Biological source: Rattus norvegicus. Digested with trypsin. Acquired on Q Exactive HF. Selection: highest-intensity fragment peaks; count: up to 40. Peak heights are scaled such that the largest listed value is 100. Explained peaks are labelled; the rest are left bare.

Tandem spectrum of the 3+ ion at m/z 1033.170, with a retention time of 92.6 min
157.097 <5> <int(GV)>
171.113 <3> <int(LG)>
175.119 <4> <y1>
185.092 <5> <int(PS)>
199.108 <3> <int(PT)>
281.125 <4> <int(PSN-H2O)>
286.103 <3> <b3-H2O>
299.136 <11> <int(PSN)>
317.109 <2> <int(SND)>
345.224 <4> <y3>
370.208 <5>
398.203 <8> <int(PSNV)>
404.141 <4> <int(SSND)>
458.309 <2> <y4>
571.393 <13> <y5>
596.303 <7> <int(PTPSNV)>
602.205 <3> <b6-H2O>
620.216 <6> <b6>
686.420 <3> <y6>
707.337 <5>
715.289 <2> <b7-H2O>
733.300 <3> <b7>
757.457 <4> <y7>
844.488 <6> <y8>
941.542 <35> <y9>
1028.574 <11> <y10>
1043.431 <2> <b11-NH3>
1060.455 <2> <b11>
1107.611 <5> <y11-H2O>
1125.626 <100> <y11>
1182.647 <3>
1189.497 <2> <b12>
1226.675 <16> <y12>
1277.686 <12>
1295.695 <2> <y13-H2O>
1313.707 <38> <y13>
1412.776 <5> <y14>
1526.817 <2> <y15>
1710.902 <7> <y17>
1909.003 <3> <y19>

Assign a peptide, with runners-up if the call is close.
DTSSNDINGGVEPTPSNVSTPSPSADLLGLR
Probability correct: 99%

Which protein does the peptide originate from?
AP-2 complex subunit alpha (Ap2a1, A0A8I6A4J2), residues 669 to 699.

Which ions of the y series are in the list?
y1, y3, y4, y5, y6, y7, y8, y9, y10, y11, y12, y13, y14, y15, y17 and y19.